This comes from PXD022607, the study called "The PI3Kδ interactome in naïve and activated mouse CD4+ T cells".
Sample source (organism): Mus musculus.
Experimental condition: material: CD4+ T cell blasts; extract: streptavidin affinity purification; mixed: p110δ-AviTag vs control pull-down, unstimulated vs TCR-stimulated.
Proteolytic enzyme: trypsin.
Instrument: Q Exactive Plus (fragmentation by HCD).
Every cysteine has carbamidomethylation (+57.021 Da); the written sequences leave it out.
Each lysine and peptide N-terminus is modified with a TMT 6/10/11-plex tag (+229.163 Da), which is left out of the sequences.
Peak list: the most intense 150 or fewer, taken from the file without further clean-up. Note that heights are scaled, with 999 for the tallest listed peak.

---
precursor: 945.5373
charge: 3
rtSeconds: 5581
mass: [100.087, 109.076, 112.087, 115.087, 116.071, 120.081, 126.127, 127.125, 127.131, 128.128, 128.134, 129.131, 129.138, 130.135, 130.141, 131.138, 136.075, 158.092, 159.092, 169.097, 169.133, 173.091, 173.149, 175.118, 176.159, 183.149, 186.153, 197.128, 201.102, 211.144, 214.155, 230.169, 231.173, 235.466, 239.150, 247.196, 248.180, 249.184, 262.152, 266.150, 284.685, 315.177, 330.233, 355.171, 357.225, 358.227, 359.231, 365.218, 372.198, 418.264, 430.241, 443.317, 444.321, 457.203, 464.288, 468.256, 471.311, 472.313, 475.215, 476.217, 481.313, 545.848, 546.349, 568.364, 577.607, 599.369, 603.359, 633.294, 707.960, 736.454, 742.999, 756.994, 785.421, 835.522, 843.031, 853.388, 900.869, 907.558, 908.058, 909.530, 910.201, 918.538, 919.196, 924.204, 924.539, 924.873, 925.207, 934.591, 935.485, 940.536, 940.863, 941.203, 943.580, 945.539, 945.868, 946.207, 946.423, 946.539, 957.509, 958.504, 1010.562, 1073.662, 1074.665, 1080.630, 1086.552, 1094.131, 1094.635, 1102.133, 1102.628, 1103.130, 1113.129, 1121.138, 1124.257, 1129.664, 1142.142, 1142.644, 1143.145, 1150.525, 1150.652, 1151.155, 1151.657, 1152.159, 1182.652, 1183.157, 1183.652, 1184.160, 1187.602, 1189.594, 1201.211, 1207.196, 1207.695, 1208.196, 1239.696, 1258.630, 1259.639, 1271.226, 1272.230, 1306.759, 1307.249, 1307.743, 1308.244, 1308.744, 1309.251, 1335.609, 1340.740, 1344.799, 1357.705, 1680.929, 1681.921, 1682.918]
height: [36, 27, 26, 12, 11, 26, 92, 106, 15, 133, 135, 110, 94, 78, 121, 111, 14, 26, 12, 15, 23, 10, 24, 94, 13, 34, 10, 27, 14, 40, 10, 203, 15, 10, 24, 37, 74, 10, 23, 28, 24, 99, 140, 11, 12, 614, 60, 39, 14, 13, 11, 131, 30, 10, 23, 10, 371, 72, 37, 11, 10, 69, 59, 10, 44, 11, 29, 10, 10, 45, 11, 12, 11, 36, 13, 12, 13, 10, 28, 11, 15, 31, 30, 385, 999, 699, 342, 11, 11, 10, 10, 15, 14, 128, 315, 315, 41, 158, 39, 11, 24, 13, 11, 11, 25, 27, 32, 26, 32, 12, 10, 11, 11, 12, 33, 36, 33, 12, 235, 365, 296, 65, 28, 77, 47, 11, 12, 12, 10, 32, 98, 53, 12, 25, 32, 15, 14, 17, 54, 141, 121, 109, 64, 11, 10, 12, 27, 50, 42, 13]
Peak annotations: 924.539 [p-CH4SO+++ M+1], 924.873 [p-CH4SO+++ M+2], 358.227 [b1], 924.204 [p-CH4SO+++], 471.311 [b2], 1151.155 [y23-CH4SO++ M+1], 925.207 [p-CH4SO+++ M+3], 946.207 [p+++ M+2], 945.868 [p+++ M+1], 1151.657 [y23-CH4SO++ M+2], 1150.652 [y23-CH4SO++], 230.169 [whole tag], 946.539 [p+++ M+3], 330.233 [a1], 128.134 [reporter], 128.128 [reporter], 443.317 [a2], 945.539 [p+++], 130.141 [reporter], 131.138 [reporter], 129.131 [reporter], 127.125 [reporter], 315.177 [y3-CH4SO], 175.118 [y1], 129.138 [reporter], 126.127 [reporter], 130.135 [reporter], 1183.157 [y23++ M+1], 472.313 [b2 M+1], 545.848 [b8++], 1152.159 [y23-CH4SO++ M+3], 359.231 [b1 M+1], 546.349 [b8++ M+1], 1680.929 [y17-CH4SO], 1183.652 [y23++ M+2], 736.454 [b5], 1681.921 [y17-CH4SO M+1], 957.509 [y10-CH4SO], 365.218 [internal PPAV], 835.522 [b6], 1094.635 [b19++ M+1], 1259.639 [y13-CH4SO M+1], 444.321 [a2 M+1], 266.150 [internal PPA], 1182.652 [y23++], 1094.131 [b19++], 1357.705 [y14-CH4SO], 158.092 [y1-NH3], 112.087 [imm R-NH3], 1086.552 [y11-CH4SO], 1258.630 [y13-CH4SO], 464.288 [internal PPAVV], 231.173 [whole tag M+1], 127.131 [reporter], 372.198 [y4-CH4SO], 1682.918 [y17-CH4SO M+2], 1073.662 [b8-NH3], 843.031 [b14++], 1187.602 [y12-CH4SO], 756.994 [b12++], 934.591 [b7], 785.421 [y8-CH4SO], 1074.665 [b8-NH3 M+1], 1184.160 [y23++ M+3], 568.364 [b3], 907.558 [b15++]
Best match: QIPPAVVRPLIVATEATSNVLGGM(ox)R
ID confidence: 0.90
Theoretical neutral mass: 2833.6051 Da
Cleavages seen: 12 of 24
From protein: Autophagy-related protein 2 homolog B (Atg2b, Q80XK6)
Observed mass: 2833.590 Da
Stretches of unproven order: P4-A5, P9-V12, A13-T14, A16-N19, V20-M24